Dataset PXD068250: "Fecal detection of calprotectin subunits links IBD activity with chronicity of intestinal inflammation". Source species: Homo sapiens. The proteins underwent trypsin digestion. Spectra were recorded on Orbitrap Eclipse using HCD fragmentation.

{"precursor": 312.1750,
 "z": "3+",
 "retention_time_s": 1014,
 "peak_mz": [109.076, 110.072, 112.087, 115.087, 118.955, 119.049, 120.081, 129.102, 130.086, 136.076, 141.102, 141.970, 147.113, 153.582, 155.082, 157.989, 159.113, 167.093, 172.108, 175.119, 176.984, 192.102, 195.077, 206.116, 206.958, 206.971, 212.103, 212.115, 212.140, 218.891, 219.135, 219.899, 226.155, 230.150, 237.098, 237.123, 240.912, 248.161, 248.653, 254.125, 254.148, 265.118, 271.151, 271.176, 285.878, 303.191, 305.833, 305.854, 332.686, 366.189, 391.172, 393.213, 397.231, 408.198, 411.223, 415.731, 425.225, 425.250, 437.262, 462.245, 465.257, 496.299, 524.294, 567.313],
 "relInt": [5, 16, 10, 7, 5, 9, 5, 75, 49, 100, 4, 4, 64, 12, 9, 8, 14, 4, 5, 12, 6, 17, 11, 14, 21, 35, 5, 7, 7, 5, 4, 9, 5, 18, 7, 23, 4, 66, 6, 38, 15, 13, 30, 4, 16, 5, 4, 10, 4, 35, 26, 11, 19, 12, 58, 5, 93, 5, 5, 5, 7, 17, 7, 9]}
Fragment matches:
147.113: y1
248.161: y2
411.223: y3
206.116: y3^2
567.313: y5
332.686: y6^2
271.151: b2
425.225: b4
524.294: b5
129.102: y1-18
130.086: y1-17
230.150: y2-18
393.213: y3-18
254.125: b2-17
408.198: b4-17
397.231: a4
496.299: a5
155.082: internal PG
237.123: internal YT-28
254.148: internal PGV
265.118: internal YT
112.087: Imm-R-17
136.076: Imm-Y
Candidate sequences:
* NRPGVYTK (99%)
PTMs: none
Molecular formula: C41H67N13O12
Theoretical neutral mass: 933.5032 Da
Matched intensity: 66%